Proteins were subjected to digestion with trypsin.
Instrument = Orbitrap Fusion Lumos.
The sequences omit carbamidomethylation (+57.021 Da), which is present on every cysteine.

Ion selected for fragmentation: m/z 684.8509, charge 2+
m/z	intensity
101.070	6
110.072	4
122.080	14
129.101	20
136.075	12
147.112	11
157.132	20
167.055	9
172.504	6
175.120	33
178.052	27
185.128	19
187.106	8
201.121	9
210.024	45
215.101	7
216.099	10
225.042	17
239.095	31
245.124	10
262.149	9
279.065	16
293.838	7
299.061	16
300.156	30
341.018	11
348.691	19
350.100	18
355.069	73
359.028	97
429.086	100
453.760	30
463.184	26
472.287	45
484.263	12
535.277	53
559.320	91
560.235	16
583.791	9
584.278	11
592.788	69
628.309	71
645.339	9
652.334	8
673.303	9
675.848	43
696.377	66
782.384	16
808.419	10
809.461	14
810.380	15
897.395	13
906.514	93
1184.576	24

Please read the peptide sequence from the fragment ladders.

The precursor is at m/z 684.8509, its charge is 2+, and its neutral mass is 1367.687 Da.

Reading the y ions from the C-terminus, with water plus a proton (19.018) as the start:
y1 175.120: +156.102 = R
y2 262.149: +87.029 = S
y4 472.287: +210.138 = a gap (could be L/I + P, in either order)
y5 559.320: +87.033 = S
y6 696.377: +137.057 = H
y7 809.461: +113.084 = L/I
y8 906.514: +97.053 = P
y10 1184.576: +278.062 = a gap (could be M + M(+15.99), in either order)
Delta mass, final y ion to intact peptide (MH+): 184.12 = a gap (could be A + L/I, in either order)

Here is the b series, read from the N-terminus and starting from a proton (1.007):
b2 185.128: +184.121 = a gap (could be A + L/I, in either order)
b3 300.156: +115.028 = D
b4 463.184: +163.028 = M(+31.99)
b5 560.235: +97.051 = P
b7 810.380: +250.145 = a gap (could be H + L/I, in either order)

Partial sequence: [184.121 Da]DM(diox)PLHS[210.138 Da]SR. L = Leu or Ile.

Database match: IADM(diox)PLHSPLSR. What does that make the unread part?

184.121 = IA (calculated 184.121)
210.138 = PL (calculated 210.137)
Peptide mass: 1367.687 Da (calculated).

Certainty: very likely, 90%
Fragment ions: 110.07 (imm H), 157.13 (a2), 175.12 (y1), 185.13 (b2), 201.12 (internal LS), 245.12 (y2-NH3), 262.15 (y2), 279.07 (internal DM(diox)), 300.16 (b3), 348.69 (y6^2+), 350.10 (internal ADM(diox)), 453.76 (y8^2+), 463.18 (b4), 472.29 (y4), 535.28 (y9^2+), 559.32 (y5), 560.24 (b5), 583.79 (y10-H2O^2+), 584.28 (y10-NH3^2+), 592.79 (y10^2+), 628.31 (y11^2+), 675.85 (prec-H2O^2+), 696.38 (y6), 782.38 (a7), 809.46 (y7), 810.38 (b7), 906.51 (y8), 1184.58 (y10)